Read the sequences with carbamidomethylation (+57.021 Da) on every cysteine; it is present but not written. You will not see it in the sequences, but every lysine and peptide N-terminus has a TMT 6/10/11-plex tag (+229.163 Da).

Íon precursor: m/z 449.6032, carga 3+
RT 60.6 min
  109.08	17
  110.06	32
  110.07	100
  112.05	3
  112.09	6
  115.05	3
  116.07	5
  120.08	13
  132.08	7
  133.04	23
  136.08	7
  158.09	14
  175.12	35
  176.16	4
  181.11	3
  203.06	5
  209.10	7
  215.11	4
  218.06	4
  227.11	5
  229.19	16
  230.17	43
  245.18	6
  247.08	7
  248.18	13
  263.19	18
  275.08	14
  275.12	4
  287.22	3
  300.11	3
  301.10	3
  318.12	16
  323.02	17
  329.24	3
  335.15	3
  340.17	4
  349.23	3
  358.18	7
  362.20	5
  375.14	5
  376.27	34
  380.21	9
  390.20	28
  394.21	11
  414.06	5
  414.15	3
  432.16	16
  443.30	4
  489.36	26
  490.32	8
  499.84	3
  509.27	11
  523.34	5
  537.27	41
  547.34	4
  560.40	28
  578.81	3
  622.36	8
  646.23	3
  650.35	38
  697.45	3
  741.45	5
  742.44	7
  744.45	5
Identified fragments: 110.07 -> imm. H; 230.17 -> intact tag; 537.27 -> b2; 650.35 -> b3; 376.27 -> y1; 560.40 -> y3; 390.20 -> b1; 489.36 -> y2; 133.04 -> imm. C(cam); 120.08 -> imm. F; 509.27 -> a2; 394.21 -> b4++; 622.36 -> a3; 209.10 -> internal HA; 245.18 -> y2++; 362.20 -> a1; 697.45 -> y4; 349.23 -> y4++; 181.11 -> internal HA-CO
Candidates: {"CFLHALK": 0.99}
Modifications: only the fixed ones; Formula: C57[13C]8H105N13[15N]2O13S; Monoisotopic mass: 1345.7946 Da; Precursor mass error: -5.1 ppm; Matched intensity: 54%; Protein: Eukaryotic translation initiation factor 2D (Eif2d, Q61211); Residues: 258-264; Observed mass: 1345.788 Da; Residues the ladder does not order: none

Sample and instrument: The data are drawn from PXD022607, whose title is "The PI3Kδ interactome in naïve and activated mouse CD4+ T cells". Material from Mus musculus was analysed. Sample details: material: CD4+ T cell blasts; extract: streptavidin affinity purification; mixed: p110δ-AviTag vs control pull-down, unstimulated vs TCR-stimulated. Proteins were digested with trypsin. Fragment spectra were generated by HCD and measured on Q Exactive Plus.